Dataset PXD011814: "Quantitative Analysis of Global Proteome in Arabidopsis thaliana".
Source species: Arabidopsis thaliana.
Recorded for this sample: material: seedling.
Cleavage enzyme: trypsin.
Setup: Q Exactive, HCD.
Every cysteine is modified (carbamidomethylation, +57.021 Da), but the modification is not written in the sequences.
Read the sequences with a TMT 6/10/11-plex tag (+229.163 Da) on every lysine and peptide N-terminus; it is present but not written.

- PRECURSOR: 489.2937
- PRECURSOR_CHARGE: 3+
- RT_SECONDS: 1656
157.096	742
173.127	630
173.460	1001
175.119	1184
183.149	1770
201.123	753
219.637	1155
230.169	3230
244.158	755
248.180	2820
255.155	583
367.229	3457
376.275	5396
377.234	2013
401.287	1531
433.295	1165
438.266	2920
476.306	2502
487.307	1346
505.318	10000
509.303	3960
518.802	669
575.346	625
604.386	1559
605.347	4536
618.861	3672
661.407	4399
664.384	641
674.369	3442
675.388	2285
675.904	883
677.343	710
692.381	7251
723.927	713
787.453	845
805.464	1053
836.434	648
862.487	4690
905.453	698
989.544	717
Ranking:
1. FVESLGVEK, 99%
PTMs: only the fixed ones
Calculated mass: 1464.8594 Da
Intensity explained: 63%
Backbone bonds with an ion: 8 of 8
Precursor neutral mass: 1464.859 Da
Residues whose order the peaks leave open: none
Explained peaks:
157.096	int(GV)
173.127	int(SL-28)
201.123	int(SL)
230.169	intact tag
244.158	y2-18(2+)
376.275	y1
377.234	b1
476.306	b2
487.307	y2-18
505.318	y2
604.386	y3
605.347	b3
661.407	y4
664.384	a4
674.369	b4-18
692.381	b4
787.453	b5-18
805.464	b5
862.487	b6